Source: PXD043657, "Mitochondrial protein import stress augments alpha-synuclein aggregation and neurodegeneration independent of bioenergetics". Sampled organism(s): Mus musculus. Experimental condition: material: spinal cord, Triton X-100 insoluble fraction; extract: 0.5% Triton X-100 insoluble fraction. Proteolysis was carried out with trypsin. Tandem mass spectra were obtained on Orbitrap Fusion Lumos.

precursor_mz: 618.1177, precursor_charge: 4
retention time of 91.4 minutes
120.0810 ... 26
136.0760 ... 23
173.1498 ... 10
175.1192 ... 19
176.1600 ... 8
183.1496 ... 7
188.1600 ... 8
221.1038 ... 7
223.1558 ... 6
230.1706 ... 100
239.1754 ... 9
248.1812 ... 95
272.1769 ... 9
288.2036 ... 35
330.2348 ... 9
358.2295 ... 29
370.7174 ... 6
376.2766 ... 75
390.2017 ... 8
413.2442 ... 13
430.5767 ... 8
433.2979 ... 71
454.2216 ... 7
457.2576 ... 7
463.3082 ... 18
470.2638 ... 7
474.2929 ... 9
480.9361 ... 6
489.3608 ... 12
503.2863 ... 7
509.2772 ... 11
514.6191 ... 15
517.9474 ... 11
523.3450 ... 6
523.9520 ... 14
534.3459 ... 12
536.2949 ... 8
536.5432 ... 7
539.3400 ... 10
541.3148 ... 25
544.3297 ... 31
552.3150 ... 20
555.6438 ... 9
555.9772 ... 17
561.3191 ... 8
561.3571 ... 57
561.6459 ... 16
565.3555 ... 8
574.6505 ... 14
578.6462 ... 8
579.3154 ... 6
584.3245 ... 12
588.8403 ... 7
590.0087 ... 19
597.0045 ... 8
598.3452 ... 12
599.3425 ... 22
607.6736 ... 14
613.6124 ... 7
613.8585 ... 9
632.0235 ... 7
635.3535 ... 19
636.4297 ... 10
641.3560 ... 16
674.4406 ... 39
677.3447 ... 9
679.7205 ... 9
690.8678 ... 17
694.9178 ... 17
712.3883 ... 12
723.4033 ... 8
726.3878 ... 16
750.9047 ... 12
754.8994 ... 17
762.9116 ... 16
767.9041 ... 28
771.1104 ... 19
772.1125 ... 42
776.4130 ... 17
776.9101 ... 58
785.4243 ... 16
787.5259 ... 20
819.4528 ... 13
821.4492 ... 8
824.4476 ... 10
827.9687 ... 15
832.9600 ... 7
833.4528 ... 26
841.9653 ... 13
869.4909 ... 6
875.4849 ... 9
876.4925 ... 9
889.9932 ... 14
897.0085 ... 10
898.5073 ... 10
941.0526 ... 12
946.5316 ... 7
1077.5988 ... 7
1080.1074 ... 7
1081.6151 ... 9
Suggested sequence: [TMT6plex]-GAPERILDRC[Carbamidomethyl]ATILLQGK[TMT6plex]
Conf.: 0.99
Mods: a TMT 6/10/11-plex tag on the N-terminus, carbamidomethylation on C10 and a TMT 6/10/11-plex tag on K18
Share of listed intensity explained: 47%
Backbone bonds with an ion: 11 of 17
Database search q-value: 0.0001
Protein: Sodium/potassium-transporting ATPase subunit alpha-3 (Atp1a3, Q6PIC6)
Position in protein: 499-516
Organism: Mus musculus
Order taken from the database: G1-A2, P3-E4, I6-D8, C10-T12
Peak identities: 230.1706 cleaved tag, 376.2766 y1, 433.2979 y2, 776.9101 b12-NH3 2+, 561.3571 y3, 674.4406 y4, 544.3297 y3-NH3, 358.2295 b2, 833.4528 b13-NH3 2+, 541.3148 b8 2+, 599.3425 b14 3+, 787.5259 y5, 694.9178 y10 2+, 690.8678 b10-NH3 2+, 776.4130 b12-H2O 2+, 726.3878 b11-NH3 2+, 785.4243 b12 2+, 561.6459 b13 3+, 523.9520 b12 3+, 889.9932 b14-NH3 2+, 841.9653 b13 2+, 413.2442 b9 3+, 584.3245 b4, 898.5073 b14 2+, 613.8585 prec-NH3 4+, 330.2348 a2, 1081.6151 b8, 679.7205 b16 3+, 723.4033 b5-NH3, 832.9600 b13-H2O 2+, 613.6124 prec-H2O 4+, 946.5316 b15-NH3 2+, 370.7174 b5 2+